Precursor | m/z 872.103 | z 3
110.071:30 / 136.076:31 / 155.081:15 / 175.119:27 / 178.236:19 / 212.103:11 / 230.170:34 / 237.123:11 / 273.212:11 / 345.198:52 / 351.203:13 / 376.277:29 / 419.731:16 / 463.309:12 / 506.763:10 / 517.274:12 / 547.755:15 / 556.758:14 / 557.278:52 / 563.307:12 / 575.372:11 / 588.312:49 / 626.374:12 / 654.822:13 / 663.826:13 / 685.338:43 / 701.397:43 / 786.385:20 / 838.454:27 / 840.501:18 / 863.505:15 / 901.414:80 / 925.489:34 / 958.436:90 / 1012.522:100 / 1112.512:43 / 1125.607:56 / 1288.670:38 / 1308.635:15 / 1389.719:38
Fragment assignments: 175.119 y1; 517.274 y4; 588.312 y5; 701.397 y6; 351.203 y6++; 838.454 y7; 419.731 y7++; 925.489 y8; 1012.522 y9; 506.763 y9++; 1125.607 y10; 563.307 y10++; 1288.670 y11; 1389.719 y12; 345.198 b1; 557.278 b3; 685.338 b4; 786.385 b5; 901.414 b6; 958.436 b7; 1112.512 b9; 1308.635 b11-H2O; 155.081 GP internal; 212.103 GPG internal; 110.071 H immonium; 136.076 Y immonium; 230.170 whole tag
Candidate peptides:
1) [TMT6plex]-DPDQTDGPGLTYLSSHIANVER: 99%
Modified residues: a TMT 6/10/11-plex tag on the N-terminus; Chemical formula: C109[13C]4H177N30[15N]O40; Theoretical neutral mass: 2613.2874 Da; Share of listed intensity explained: 84%; Bonds covered: 17 of 21; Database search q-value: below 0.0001; Protein: Gelsolin (GSN, A0ABI7X3H6); Position in protein: 407-428; Taxon: Felis catus; Observed mass: 2613.287 Da

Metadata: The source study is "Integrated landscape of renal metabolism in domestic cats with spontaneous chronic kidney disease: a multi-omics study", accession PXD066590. The specimen is from Felis catus. Conditions of this sample: material: kidney cortex. Enzyme used for proteolysis: trypsin. The instrument was Orbitrap Fusion Lumos.